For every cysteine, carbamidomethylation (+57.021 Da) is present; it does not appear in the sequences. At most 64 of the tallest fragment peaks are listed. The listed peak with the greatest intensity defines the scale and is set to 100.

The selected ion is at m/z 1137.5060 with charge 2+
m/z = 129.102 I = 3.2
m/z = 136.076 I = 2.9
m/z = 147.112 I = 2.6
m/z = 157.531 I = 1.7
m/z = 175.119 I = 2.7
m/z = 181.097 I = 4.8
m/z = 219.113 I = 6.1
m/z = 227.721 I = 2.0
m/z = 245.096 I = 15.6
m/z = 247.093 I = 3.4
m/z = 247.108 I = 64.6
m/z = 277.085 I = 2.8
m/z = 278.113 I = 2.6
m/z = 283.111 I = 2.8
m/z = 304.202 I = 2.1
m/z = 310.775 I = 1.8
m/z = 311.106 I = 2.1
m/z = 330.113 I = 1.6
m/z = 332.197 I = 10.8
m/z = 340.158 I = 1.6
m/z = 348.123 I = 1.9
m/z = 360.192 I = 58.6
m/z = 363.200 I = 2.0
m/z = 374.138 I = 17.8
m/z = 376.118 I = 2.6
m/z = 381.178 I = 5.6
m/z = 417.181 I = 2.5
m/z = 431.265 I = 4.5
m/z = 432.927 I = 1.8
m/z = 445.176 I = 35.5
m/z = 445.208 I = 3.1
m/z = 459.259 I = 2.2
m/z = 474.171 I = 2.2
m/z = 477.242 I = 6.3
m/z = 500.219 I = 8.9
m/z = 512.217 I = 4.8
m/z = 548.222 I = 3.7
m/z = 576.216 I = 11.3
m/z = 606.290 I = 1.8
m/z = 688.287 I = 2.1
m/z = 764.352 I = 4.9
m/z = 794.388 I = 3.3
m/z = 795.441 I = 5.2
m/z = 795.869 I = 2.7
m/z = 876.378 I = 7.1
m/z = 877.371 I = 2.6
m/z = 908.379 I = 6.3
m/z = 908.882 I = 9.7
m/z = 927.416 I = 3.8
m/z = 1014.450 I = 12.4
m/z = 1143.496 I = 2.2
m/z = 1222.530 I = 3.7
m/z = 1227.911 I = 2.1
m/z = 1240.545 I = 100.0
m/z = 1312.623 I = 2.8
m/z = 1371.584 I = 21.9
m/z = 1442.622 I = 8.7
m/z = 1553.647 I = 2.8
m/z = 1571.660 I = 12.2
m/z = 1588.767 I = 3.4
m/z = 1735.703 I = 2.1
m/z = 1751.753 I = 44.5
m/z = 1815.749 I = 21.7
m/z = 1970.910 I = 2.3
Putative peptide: (+26.02)-YGLVPM(+15.99)EAMPESYSAENTSR
Confidence in the match: 0.85
Modifications: an acetaldehyde adduct on the N-terminus and oxidation on M6 | Calculated mass: 2272.9980 Da | Mass error: -0.3 ppm | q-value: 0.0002 | Order not shown by the fragments: Y1-G2, P5-M6, S14-A15, T18-S19
Peak assignments:
m/z = 129.102 I = 3.2 ion = ?
m/z = 136.076 I = 2.9 ion = imm. Y
m/z = 147.112 I = 2.6 ion = ?
m/z = 157.531 I = 1.7 ion = ?
m/z = 175.119 I = 2.7 ion = y1
m/z = 181.097 I = 4.8 ion = ?
m/z = 219.113 I = 6.1 ion = a2
m/z = 227.721 I = 2.0 ion = ?
m/z = 245.096 I = 15.6 ion = internal-PM(+15.99)
m/z = 247.093 I = 3.4 ion = ?
m/z = 247.108 I = 64.6 ion = b2
m/z = 277.085 I = 2.8 ion = internal-M(+15.99)E
m/z = 278.113 I = 2.6 ion = ?
m/z = 283.111 I = 2.8 ion = ?
m/z = 304.202 I = 2.1 ion = ?
m/z = 310.775 I = 1.8 ion = ?
m/z = 311.106 I = 2.1 ion = ?
m/z = 330.113 I = 1.6 ion = internal-M(+15.99)EA-H2O
m/z = 332.197 I = 10.8 ion = a3
m/z = 340.158 I = 1.6 ion = ?
m/z = 348.123 I = 1.9 ion = internal-M(+15.99)EA
m/z = 360.192 I = 58.6 ion = b3
m/z = 363.200 I = 2.0 ion = y3
m/z = 374.138 I = 17.8 ion = internal-PM(+15.99)E
m/z = 376.118 I = 2.6 ion = ?
m/z = 381.178 I = 5.6 ion = ?
m/z = 417.181 I = 2.5 ion = ?
m/z = 431.265 I = 4.5 ion = a4
m/z = 432.927 I = 1.8 ion = ?
m/z = 445.176 I = 35.5 ion = internal-PM(+15.99)EA
m/z = 445.208 I = 3.1 ion = ?
m/z = 459.259 I = 2.2 ion = b4
m/z = 474.171 I = 2.2 ion = ?
m/z = 477.242 I = 6.3 ion = y4
m/z = 500.219 I = 8.9 ion = ?
m/z = 512.217 I = 4.8 ion = ?
m/z = 548.222 I = 3.7 ion = ?
m/z = 576.216 I = 11.3 ion = internal-PM(+15.99)EAM
m/z = 606.290 I = 1.8 ion = y5
m/z = 688.287 I = 2.1 ion = ?
m/z = 764.352 I = 4.9 ion = y7
m/z = 794.388 I = 3.3 ion = ?
m/z = 795.441 I = 5.2 ion = ?
m/z = 795.869 I = 2.7 ion = ?
m/z = 876.378 I = 7.1 ion = y16-CH4SO^2
m/z = 877.371 I = 2.6 ion = ?
m/z = 908.379 I = 6.3 ion = y16^2
m/z = 908.882 I = 9.7 ion = y16^2+i
m/z = 927.416 I = 3.8 ion = y8
m/z = 1014.450 I = 12.4 ion = y9
m/z = 1143.496 I = 2.2 ion = y10
m/z = 1222.530 I = 3.7 ion = y11-H2O
m/z = 1227.911 I = 2.1 ion = ?
m/z = 1240.545 I = 100.0 ion = y11
m/z = 1312.623 I = 2.8 ion = ?
m/z = 1371.584 I = 21.9 ion = y12
m/z = 1442.622 I = 8.7 ion = y13
m/z = 1553.647 I = 2.8 ion = y14-H2O
m/z = 1571.660 I = 12.2 ion = y14
m/z = 1588.767 I = 3.4 ion = ?
m/z = 1735.703 I = 2.1 ion = ?
m/z = 1751.753 I = 44.5 ion = y16-CH4SO
m/z = 1815.749 I = 21.7 ion = y16
m/z = 1970.910 I = 2.3 ion = ?

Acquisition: This one is from Prevotella intermedia ATCC 25611 = DSM 20706. The sample: strain: ATCC 25611. The peptides result from digestion with trypsin. Spectra were acquired on Orbitrap Fusion Lumos.